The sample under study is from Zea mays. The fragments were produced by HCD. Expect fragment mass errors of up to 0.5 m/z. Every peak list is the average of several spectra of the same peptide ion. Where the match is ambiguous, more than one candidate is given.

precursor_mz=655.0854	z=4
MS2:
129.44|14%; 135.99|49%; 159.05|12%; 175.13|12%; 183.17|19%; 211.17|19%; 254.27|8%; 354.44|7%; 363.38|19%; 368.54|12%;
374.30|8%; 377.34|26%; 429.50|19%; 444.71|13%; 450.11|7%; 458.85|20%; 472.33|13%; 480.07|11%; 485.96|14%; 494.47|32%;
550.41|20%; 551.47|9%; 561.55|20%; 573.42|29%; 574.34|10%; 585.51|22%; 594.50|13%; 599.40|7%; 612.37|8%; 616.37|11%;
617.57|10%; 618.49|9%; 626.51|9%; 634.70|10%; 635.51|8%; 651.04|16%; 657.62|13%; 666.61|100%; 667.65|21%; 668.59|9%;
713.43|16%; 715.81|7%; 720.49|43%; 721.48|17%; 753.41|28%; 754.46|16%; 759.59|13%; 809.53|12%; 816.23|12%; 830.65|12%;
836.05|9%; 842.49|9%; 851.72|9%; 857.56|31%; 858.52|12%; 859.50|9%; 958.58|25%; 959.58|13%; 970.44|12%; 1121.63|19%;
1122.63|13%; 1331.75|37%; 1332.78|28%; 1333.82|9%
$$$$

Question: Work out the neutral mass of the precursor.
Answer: Applying (m/z − 1.00728) × 4 yields 2616.312 Da.

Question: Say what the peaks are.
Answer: {"y11++": 666.61, "immonium Y": 135.99, "y6": 720.49, "y11": 1331.75, "b8++": 494.47, "y7": 857.56, "y5": 573.42, "y11 13C": 1332.78, "b6": 753.41, "b6++": 377.34, "y8": 958.58, "y9++": 561.55, "b7++": 458.85, "y7++": 429.50, "y9": 1121.63, "y6 13C": 721.48, "b6 13C": 754.46, "y13++": 759.59, "b10++": 594.50, "y9 13C": 1122.63, "y11+++": 444.71, "y8 13C": 959.58, "y11-H2O++": 657.62, "y4": 472.33, "y7 13C": 858.52, "y14++": 816.23, "b14++ or y21+++": 830.65, "immonium W": 159.05, "b8-NH3": 970.44, "y1": 175.13, "y8++": 480.07, "b5": 616.37, "y5 13C": 574.34, "y15-H2O++": 842.49, "y15++": 851.72, "b5-NH3": 599.40}

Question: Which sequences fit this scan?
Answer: KDDWAHYALSVPLYTHFTSPLR 0.99

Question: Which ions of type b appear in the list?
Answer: b5, b6, b7, b8 and b10.